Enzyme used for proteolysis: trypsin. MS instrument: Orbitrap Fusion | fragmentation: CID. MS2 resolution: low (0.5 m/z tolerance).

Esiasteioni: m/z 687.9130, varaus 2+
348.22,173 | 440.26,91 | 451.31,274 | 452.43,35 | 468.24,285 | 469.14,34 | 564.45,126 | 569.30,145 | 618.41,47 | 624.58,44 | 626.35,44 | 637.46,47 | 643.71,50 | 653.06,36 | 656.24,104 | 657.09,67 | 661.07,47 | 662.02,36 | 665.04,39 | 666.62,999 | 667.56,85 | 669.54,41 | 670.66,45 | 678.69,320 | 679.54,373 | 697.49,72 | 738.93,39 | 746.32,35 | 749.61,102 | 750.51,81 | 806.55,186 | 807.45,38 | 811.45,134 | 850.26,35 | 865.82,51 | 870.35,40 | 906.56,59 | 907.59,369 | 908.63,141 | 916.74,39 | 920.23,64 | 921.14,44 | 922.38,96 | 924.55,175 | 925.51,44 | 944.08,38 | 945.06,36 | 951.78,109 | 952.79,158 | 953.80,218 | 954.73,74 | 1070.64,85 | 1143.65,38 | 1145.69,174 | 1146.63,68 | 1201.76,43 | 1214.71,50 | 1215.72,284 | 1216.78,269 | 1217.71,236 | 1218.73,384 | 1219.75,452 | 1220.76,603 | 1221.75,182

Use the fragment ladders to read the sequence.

Precursor m/z 687.9130, charge 2+, neutral mass 1373.811 Da.

We read the y series from the C-terminus, starting from water plus a proton (19.018):
y1 451.31: +432.29 = K(+304.21)
y2 564.45: +113.14 = L/I
y4 749.61: +185.16 = a gap, perhaps A + N, or G + Q
y5 806.55: +56.94 = G
y6 907.59: +101.04 = T
Spacing between the final y ion and MH+: 467.23 = Y with the terminal +304.21

b ions: N-terminus first, starting mass one proton (1.007):
b1 468.24: +467.23 = Y with the terminal +304.21
b2 569.30: +101.06 = T
b3 626.35: +57.05 = G
b4 697.49: +71.14 = A
b5 811.45: +113.96 = N
b6 924.55: +113.10 = L/I
Going from the last b ion to the whole peptide (MH+ minus water): 432.26 = K(+304.21)

The matching sequence is [+304.2071]-YTGANLK[+304.2071], which has a calculated mass of 1373.816 Da. The steps do not tell L from I, so the letters chosen there are not shown by the ladders.

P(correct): 99%
Annotation: 440.26 a1, 451.31 y1, 452.43 y1 13C, 468.24 b1, 469.14 b1 13C, 564.45 y2, 569.30 b2, 626.35 b3, 678.69 parent-18^2, 697.49 b4, 749.61 y4, 806.55 y5, 807.45 y5 13C, 811.45 b5, 906.56 b6-18, 907.59 y6, 908.63 y6 13C, 924.55 b6, 925.51 b6 13C